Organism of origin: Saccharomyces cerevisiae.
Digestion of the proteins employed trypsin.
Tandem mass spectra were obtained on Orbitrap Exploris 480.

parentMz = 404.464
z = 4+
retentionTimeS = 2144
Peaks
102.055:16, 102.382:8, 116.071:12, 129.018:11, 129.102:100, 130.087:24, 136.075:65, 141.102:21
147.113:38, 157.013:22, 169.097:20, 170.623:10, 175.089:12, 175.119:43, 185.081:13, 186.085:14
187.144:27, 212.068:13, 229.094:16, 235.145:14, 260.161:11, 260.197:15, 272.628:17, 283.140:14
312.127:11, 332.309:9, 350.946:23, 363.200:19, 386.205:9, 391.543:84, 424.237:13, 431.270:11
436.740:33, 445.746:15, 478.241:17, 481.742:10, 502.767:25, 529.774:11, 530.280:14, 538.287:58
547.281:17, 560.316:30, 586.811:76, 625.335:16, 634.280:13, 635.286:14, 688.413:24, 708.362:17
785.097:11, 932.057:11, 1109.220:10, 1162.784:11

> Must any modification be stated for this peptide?
Yes, it has oxidation on W8.

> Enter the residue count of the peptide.
Number of residues: 13.

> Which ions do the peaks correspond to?
175.119 y1 | 431.270 y3 | 560.316 y4 | 688.413 y5 | 445.746 y6++ | 502.767 y7++ | 538.287 y8++ | 586.811 y9++ | 391.543 y9+++ | 229.094 b2 | 436.740 y6-H2O++ | 529.774 y8-NH3++ | 212.068 b2-NH3 | 312.127 b3-H2O | 283.140 int. PAN | 386.205 int. KEQ | 102.055 imm E | 530.280 y8-NH3++ 13C

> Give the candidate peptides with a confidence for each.
NNTIPANW(ox)KEQKR
Estimated probability: 90%

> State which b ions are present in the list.
b2.

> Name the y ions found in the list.
y1, y3, y4, y5, y6, y7, y8 and y9.